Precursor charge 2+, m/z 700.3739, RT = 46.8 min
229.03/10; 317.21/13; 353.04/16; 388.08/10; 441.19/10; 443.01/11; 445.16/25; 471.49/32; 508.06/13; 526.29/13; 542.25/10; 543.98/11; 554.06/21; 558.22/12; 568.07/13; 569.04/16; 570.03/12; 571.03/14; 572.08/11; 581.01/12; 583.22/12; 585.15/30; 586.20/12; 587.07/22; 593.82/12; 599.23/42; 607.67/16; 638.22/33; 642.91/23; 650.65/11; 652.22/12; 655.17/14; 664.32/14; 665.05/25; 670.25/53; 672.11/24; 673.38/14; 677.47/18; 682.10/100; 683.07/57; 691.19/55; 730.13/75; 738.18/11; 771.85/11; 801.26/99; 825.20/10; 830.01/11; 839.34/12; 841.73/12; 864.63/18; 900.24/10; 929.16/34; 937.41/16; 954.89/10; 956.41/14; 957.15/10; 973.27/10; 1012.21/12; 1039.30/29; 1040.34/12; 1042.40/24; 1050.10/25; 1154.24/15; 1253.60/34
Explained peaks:
y3 317.21
y4 388.08
y5 445.16
y6 558.22
y7 673.38
y8 730.13
y9 801.26
y10 929.16
y11 1042.40
b2 229.03
b5 599.23
b6 670.25
b10 1012.21
b13 1253.60
b6-H2O 652.22
b8-NH3 825.20
b9-H2O 937.41
a4 443.01
parent-H2O^2+ 691.19
Shortlist:
1) VEELQAGDIGAAVK (prob. 0.99)
Mods: none | Monoisotopic mass: 1398.7355 Da | Share of listed intensity explained: 40% | Bond coverage: 11 of 13 | Residues whose order the peaks leave open: V1-E2, A12-V13

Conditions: The protease here was trypsin. Acquisition details: instrument Orbitrap Fusion Lumos, fragmentation CID. MS2 resolution: low (0.5 m/z tolerance).